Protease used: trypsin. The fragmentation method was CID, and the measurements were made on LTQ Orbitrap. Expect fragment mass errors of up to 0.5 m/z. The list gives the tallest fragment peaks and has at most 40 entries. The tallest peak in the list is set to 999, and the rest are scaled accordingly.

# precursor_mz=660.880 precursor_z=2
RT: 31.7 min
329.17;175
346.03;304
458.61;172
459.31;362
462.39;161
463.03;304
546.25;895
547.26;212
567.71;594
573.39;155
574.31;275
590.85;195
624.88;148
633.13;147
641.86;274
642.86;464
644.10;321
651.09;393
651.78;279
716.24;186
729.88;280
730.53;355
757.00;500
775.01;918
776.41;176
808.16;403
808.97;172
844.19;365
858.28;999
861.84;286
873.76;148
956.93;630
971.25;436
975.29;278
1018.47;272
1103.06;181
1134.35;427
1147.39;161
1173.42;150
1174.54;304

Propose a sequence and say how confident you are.
SVYIQAISIQAK - very high, 99%

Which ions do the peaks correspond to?
346.03 y3+, 459.31 y4+, 463.03 b4+, 546.25 y5+, 547.26 y5+ isotope, 567.71 y10++, 651.78 p-H2O++, 730.53 y7+, 775.01 b7+, 844.19 b8-H2O+, 858.28 y8+, 971.25 y9+, 975.29 b9+, 1134.35 y10+, 1174.54 b11+